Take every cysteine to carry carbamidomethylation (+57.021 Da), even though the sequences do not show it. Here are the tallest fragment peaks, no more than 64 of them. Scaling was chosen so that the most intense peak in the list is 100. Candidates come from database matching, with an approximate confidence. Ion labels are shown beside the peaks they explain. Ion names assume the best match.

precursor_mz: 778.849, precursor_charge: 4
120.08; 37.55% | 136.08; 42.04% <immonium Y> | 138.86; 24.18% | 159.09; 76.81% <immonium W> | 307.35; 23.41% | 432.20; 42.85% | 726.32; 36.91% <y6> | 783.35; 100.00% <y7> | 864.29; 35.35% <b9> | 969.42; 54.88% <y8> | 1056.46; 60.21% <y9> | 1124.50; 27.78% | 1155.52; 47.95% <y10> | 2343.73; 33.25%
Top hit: DSCQGDSGGPVVSNGELQGIVSWGYGCAQK (prob. 60%)
Measured neutral mass: 3111.367 Da

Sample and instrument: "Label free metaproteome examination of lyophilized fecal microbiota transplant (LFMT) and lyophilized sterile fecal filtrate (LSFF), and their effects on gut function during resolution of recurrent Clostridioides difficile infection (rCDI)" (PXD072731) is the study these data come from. Organism: Homo sapiens. The proteins were cleaved with trypsin. Instrument used: Orbitrap Exploris 480. Fragmentation used: HCD.